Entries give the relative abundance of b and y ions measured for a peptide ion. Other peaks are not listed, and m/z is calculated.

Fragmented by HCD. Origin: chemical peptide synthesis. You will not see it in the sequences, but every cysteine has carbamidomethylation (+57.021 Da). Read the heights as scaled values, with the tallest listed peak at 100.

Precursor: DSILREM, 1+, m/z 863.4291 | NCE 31
203.066   3 [b(2)],
279.101   2 [y(2)],
316.150   19 [b(3)],
429.234   6 [b(4)],
435.202   7 [y(3)],
548.286   4 [y(4)],
585.336   16 [b(5)],
661.370   3 [y(5)],
714.378   12 [b(6)],
748.402   100 [y(6)]

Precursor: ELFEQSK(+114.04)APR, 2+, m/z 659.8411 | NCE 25
175.119   6 [y(1)],
243.134   41 [b(2)],
272.172   64 [y(2)],
343.209   52 [y(3)],
390.202   17 [b(3)],
400.722   7 [y(6)^2],
465.244   12 [y(7)^2],
519.245   10 [b(4)],
538.778   100 [y(8)^2],
585.347   28 [y(4)],
595.320   14 [y(9)^2],
647.304   14 [b(5)],
672.379   97 [y(5)],
734.336   8 [b(6)],
800.437   86 [y(6)],
929.480   79 [y(7)],
976.473   9 [b(7)],
1047.510   15 [b(8)],
1076.548   57 [y(8)]

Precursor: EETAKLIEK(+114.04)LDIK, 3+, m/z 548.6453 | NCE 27
147.113   25 [y(1)],
259.092   13 [b(2)],
260.197   92 [y(2)],
365.727   4 [y(5)^2],
375.224   16 [y(3)],
430.248   9 [y(6)^2],
486.790   6 [y(7)^2],
488.308   31 [y(4)],
607.379   24 [y(9)^2],
642.898   32 [y(10)^2],
672.356   5 [b(6)],
692.870   7 [b(11)^2],
693.422   100 [y(11)^2],
730.446   31 [y(5)],
749.412   8 [b(12)^2],
757.943   9 [y(12)^2],
785.440   6 [b(7)],
859.488   42 [y(6)],
972.572   9 [y(7)],
1085.656   8 [y(8)]

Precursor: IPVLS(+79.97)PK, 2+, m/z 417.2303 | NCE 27
147.113   4 [y(1)],
211.144   4 [b(2)],
244.166   15 [y(2)],
310.213   1 [b(3)],
360.688   100 [y(6)^2],
411.164   2 [y(3)],
524.248   8 [y(4)],
623.316   13 [y(5)],
720.369   33 [y(6)]

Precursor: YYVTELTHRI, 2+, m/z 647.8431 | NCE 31
288.203   5 [y(2)],
327.134   63 [b(2)],
384.722   2 [y(6)^2],
425.262   10 [y(3)],
426.202   8 [b(3)],
435.246   10 [y(7)^2],
484.780   14 [y(8)^2],
526.310   24 [y(4)],
527.250   2 [b(4)],
566.311   10 [y(9)^2],
582.296   5 [b(9)^2],
639.394   21 [y(5)],
768.436   29 [y(6)],
869.484   100 [y(7)],
968.552   79 [y(8)],
1131.616   8 [y(9)]

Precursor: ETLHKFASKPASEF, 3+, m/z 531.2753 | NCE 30
166.086   100 [y(1)],
231.098   2 [b(2)],
414.224   9 [b(7)^2],
481.241   4 [b(4)],
550.251   12 [y(5)],
556.293   8 [y(10)^2],
605.833   4 [b(11)^2],
609.336   5 [b(5)],
624.822   18 [y(11)^2],
649.349   9 [b(12)^2],
681.364   13 [y(12)^2],
713.870   23 [b(13)^2],
731.888   7 [y(13)^2],
765.378   10 [y(7)],
827.441   3 [b(7)],
836.415   8 [y(8)],
983.483   7 [y(9)]

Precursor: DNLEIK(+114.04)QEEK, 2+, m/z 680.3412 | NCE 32
147.113   10 [y(1)],
230.077   100 [b(2)],
276.155   9 [y(2)],
343.161   25 [b(3)],
405.198   8 [y(3)],
444.743   3 [y(6)^2],
472.204   17 [b(4)],
509.264   3 [y(7)^2],
533.257   25 [y(4)],
565.806   7 [y(8)^2],
585.288   3 [b(5)],
775.394   62 [y(5)],
888.479   62 [y(6)],
1017.521   64 [y(7)],
1130.605   19 [y(8)]

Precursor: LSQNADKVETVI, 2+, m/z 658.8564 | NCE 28
132.102   42 [y(1)],
201.123   53 [b(2)],
231.170   63 [y(2)],
329.182   11 [b(3)],
332.218   8 [y(3)],
428.730   4 [b(8)^2],
443.225   17 [b(4)],
461.261   3 [y(4)],
493.251   23 [b(9)^2],
514.262   27 [b(5)],
543.775   58 [b(10)^2],
558.798   5 [y(10)^2],
593.309   13 [b(11)^2],
602.314   4 [y(11)^2],
629.289   27 [b(6)],
688.424   5 [y(6)],
757.384   13 [b(7)],
803.451   19 [y(7)],
856.452   31 [b(8)],
874.488   17 [y(8)],
985.495   47 [b(9)],
988.531   27 [y(9)],
1086.543   100 [b(10)],
1116.589   6 [y(10)],
1185.611   26 [b(11)],
1203.622   9 [y(11)]

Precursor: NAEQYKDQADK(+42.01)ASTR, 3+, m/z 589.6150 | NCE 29
175.119   21 [y(1)],
186.087   83 [b(2)],
276.167   7 [y(2)],
302.674   9 [y(5)^2],
315.130   53 [b(3)],
363.199   69 [y(3)],
434.236   89 [y(4)],
581.297   76 [y(10)^2],
604.341   66 [y(5)],
662.828   93 [y(11)^2],
719.368   76 [y(6)],
726.857   54 [y(12)^2],
790.405   40 [y(7)],
791.379   100 [y(13)^2],
826.897   24 [y(14)^2],
849.374   9 [b(7)],
918.464   26 [y(8)],
977.432   20 [b(8)],
1033.491   67 [y(9)],
1161.586   10 [y(10)],
1163.496   7 [b(10)]

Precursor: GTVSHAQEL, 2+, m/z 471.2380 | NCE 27
132.102   100 [y(1)],
159.076   48 [b(2)],
258.145   2 [b(3)],
261.145   12 [y(2)],
341.169   6 [b(7)^2],
345.177   1 [b(4)],
389.203   3 [y(3)],
392.203   7 [y(7)^2],
405.691   8 [b(8)^2],
460.240   2 [y(4)],
482.236   12 [b(5)],
553.273   32 [b(6)],
597.299   11 [y(5)],
681.331   84 [b(7)],
684.331   47 [y(6)],
783.400   59 [y(7)],
810.374   96 [b(8)]

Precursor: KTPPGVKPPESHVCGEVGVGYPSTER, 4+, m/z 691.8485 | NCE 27
175.119   2 [y(1)],
230.150   5 [b(2)],
295.151   44 [y(5)^2],
376.682   5 [y(6)^2],
405.209   1 [y(3)],
454.727   3 [y(8)^2],
492.241   7 [y(4)],
524.605   1 [b(15)^3],
567.619   12 [b(16)^3],
580.345   2 [b(6)],
589.294   100 [y(5)],
600.642   8 [b(17)^3],
619.649   21 [b(18)^3],
652.672   5 [b(19)^3],
671.679   9 [b(20)^3],
677.878   1 [b(13)^2],
708.440   3 [b(7)],
752.357   10 [y(6)],
758.384   2 [b(22)^3],
786.404   3 [b(15)^2],
809.379   51 [y(7)],
845.748   10 [y(24)^3],
850.925   15 [b(16)^2],
879.431   3 [y(25)^3],
900.459   8 [b(17)^2],
908.447   5 [y(8)],
928.970   48 [b(18)^2],
965.469   11 [y(9)],
978.504   13 [b(19)^2],
1007.015   41 [b(20)^2],
1028.973   2 [y(19)^2],
1064.537   2 [y(10)],
1088.546   10 [b(21)^2]

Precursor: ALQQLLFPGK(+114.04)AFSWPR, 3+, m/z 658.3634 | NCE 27
175.119   1 [y(1)],
185.128   12 [b(2)],
272.172   8 [y(2)],
313.187   9 [b(3)],
441.246   6 [b(4)],
458.251   5 [y(3)],
503.267   4 [y(7)^2],
531.778   2 [y(8)^2],
545.283   15 [y(4)],
554.330   11 [b(5)],
580.304   100 [y(9)^2],
653.838   52 [y(10)^2],
667.414   8 [b(6)],
692.352   16 [y(5)],
710.380   12 [y(11)^2],
763.389   19 [y(6)],
766.922   11 [y(12)^2],
814.482   6 [b(7)],
830.952   11 [y(13)^2],
894.981   9 [y(14)^2],
1005.526   2 [y(7)],
1062.548   4 [y(8)],
1159.601   25 [y(9)],
1306.669   7 [y(10)],
1419.753   2 [y(11)]

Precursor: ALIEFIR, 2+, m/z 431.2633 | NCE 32
175.119   13 [y(1)],
185.128   25 [b(2)],
288.203   4 [y(2)],
298.213   2 [b(3)],
339.203   3 [y(5)^2],
435.271   36 [y(3)],
564.314   79 [y(4)],
677.398   100 [y(5)],
790.482   5 [y(6)]